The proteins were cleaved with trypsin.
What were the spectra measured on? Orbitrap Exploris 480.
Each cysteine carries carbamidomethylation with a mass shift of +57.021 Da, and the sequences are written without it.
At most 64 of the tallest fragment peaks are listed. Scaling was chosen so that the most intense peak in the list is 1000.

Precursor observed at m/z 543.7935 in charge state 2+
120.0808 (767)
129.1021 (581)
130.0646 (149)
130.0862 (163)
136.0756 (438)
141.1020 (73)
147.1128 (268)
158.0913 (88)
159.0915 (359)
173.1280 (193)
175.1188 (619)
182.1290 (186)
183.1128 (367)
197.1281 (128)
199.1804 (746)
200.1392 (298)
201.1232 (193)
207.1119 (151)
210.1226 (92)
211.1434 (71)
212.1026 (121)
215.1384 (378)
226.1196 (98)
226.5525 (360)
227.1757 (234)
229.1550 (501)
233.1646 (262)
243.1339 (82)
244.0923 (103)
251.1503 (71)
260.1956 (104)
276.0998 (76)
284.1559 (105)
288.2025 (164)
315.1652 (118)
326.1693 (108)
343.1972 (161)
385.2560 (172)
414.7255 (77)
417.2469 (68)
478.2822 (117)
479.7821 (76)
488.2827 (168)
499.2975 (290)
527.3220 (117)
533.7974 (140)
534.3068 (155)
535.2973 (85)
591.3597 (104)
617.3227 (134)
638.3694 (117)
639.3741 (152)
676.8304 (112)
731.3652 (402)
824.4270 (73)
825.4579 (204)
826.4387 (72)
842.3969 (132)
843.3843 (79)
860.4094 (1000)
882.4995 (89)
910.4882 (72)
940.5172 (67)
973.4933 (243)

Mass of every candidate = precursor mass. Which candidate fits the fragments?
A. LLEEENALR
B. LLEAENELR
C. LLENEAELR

LLENEAELR, labeled C. Number of matched b and y ions: 6 for A, 7 for B and 9 for C.

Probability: 0.99
Interpreted peaks: y1-NH3 = 158.0913, y1 = 175.1188, a2 = 199.1804, b2 = 227.1757, y2 = 288.2025, y3 = 417.2469, y4 = 488.2827, y5 = 617.3227, y6 = 731.3652, y7-H2O = 842.3969, y7-NH3 = 843.3843, y7 = 860.4094, y8 = 973.4933